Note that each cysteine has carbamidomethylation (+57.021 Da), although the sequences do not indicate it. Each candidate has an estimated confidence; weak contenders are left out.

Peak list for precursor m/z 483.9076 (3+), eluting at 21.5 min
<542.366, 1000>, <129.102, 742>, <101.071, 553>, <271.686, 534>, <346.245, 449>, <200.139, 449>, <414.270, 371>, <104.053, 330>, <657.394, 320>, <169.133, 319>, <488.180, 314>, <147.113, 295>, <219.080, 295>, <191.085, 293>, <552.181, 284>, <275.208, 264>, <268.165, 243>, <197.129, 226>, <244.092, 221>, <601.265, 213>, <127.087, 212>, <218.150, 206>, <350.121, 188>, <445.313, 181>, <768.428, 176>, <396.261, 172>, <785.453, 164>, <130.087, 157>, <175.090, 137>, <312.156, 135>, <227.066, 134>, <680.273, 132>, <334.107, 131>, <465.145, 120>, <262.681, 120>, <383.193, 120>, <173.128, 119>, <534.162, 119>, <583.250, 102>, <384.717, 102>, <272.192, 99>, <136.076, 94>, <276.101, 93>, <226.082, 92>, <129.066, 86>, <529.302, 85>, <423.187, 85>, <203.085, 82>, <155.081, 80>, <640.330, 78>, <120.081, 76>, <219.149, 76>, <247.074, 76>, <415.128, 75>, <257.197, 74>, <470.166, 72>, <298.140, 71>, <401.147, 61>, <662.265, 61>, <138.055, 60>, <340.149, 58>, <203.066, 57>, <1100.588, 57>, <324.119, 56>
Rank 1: M[Oxidation]AMDSLQDPVAKK, probability 80% / MAM[Oxidation]DSLQDPVAKK, probability 15%
These differ only in where the modification sits.
Source protein: Soluble lytic murein transglycosylase SdpA (sdpA, A0A0H3C7P1)
Organism: Caulobacter vibrioides
What each peak is (best match): 147.113 (y(1)+), 275.208 (y(2)+), 346.245 (y(3)+), 445.313 (y(4)+), 542.366 (y(5)+), 271.686 (y(5)++), 657.394 (y(6)+), 785.453 (y(7)+), 1100.588 (y(10)+), 219.080 (b(2)+), 350.121 (b(3)+), 465.145 (b(4)+), 552.181 (b(5)+), 129.102 (y(1)-H2O+), 130.087 (y(1)-NH3+), 257.197 (y(2)-H2O+), 768.428 (y(7)-NH3+), 384.717 (y(7)-NH3++), 155.081 (b(2)-CH4SO+), 401.147 (b(4)-CH4SO+), 488.180 (b(5)-CH4SO+), 601.265 (b(6)-CH4SO+), 191.085 (a(2)+), 169.133 (internal PV-CO), 175.090 (internal AM-CO), 197.129 (internal PV), 200.139 (internal AK), 203.066 (internal DS), 203.085 (internal AM), 244.092 (internal QD), 247.074 (internal MD), 268.165 (internal PVA), 312.156 (internal DPV), 334.107 (internal MDS), 383.193 (internal DPVA), 396.261 (internal PVAK), 101.071 (imm(Q)), 104.053 (imm(M))

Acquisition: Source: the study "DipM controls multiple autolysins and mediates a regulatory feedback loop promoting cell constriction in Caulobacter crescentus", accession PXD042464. Sample origin: Caulobacter vibrioides. Sample conditions: strain: NA1000 derivative; material: cells; extract: anti-FLAG co-immunoprecipitation after formaldehyde crosslinking. Proteolysis was carried out with trypsin. Fragmentation was carried out by HCD, with Q Exactive Plus as the instrument.